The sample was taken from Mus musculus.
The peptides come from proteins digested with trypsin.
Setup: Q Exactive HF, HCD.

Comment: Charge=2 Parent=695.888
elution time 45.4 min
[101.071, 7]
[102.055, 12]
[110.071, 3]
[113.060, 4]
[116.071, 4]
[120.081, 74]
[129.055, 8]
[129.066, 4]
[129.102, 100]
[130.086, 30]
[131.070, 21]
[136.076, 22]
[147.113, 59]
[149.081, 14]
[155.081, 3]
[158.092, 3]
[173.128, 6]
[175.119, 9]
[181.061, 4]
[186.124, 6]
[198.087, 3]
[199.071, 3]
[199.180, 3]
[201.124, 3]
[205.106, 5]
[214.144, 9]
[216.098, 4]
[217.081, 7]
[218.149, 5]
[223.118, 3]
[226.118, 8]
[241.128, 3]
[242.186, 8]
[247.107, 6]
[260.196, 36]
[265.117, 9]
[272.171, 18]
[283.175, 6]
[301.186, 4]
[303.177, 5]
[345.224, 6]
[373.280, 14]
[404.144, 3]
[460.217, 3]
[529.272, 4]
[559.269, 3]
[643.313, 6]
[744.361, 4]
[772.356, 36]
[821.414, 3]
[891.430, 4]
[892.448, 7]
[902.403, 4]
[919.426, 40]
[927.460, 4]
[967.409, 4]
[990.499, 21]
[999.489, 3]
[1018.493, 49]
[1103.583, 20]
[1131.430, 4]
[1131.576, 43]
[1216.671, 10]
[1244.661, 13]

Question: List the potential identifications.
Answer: RTAAENEFVLLK
Probability correct: 0.99

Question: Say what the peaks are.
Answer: 102.055 -> imm. E, 120.081 -> imm. F, 129.102 -> y(1)-H2O, 130.086 -> y(1)-NH3, 147.113 -> y(1), 241.128 -> b(2)-NH3, 242.186 -> y(2)-H2O, 260.196 -> y(2), 373.280 -> y(3), 460.217 -> b(8)++, 529.272 -> b(5), 643.313 -> b(6), 744.361 -> a(7), 772.356 -> b(7), 891.430 -> a(8), 902.403 -> b(8)-NH3, 919.426 -> b(8), 990.499 -> a(9), 1018.493 -> b(9), 1103.583 -> a(10), 1131.576 -> b(10), 1216.671 -> a(11), 1244.661 -> b(11)

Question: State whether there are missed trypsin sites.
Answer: Yes, 1: after R1.

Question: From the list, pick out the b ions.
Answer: b5, b6, b7, b8, b9, b10 and b11.

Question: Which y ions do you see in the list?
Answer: y1, y2 and y3.